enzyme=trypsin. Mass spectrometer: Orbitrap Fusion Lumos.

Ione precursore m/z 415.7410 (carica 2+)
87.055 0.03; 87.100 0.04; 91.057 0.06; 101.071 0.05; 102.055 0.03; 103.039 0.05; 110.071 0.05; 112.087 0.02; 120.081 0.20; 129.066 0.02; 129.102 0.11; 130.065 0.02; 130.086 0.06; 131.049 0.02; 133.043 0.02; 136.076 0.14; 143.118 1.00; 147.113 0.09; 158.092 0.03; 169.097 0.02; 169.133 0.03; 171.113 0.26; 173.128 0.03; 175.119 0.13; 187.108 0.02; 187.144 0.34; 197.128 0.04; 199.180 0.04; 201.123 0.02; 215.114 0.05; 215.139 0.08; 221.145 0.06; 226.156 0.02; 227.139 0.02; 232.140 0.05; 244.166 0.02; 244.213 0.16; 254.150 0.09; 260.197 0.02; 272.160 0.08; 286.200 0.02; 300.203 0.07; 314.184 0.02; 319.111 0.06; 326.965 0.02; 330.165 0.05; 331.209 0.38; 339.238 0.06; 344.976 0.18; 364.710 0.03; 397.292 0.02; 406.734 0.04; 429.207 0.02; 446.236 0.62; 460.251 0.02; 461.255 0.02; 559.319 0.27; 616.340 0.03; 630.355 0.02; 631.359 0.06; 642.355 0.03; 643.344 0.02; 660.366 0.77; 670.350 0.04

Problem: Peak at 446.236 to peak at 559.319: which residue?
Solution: The match is leucine or isoleucine (L/I): gap 113.083, residue mass 113.084.

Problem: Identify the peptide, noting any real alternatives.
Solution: GITIDVGR - confident

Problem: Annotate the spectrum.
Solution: imm(R-NH3) at 112.09; a2 at 143.12; y1-NH3 at 158.09; b2 at 171.11; y1 at 175.12; IT-CO internal at 187.14; IT-H2O internal at 197.13; y2-NH3 at 215.11; IT internal at 215.14; y2 at 232.14; a3 at 244.17; b3-H2O at 254.15; b3 at 272.16; y3-NH3 at 314.18; TID internal at 330.17; y3 at 331.21; p-H2O^2+ at 406.73; y4-NH3 at 429.21; y4 at 446.24; y5 at 559.32; y6-H2O at 642.36; y6-NH3 at 643.34; y6 at 660.37

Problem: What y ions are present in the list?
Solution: y1, y2, y3, y4, y5 and y6.

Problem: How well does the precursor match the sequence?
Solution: The theoretical value, m/z 415.7402, yields a relative error of +2.0 ppm.

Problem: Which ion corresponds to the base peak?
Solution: The peak at m/z 143.118 is assigned to a2, which represents the first 2 residues (GI), charge 1+, minus CO.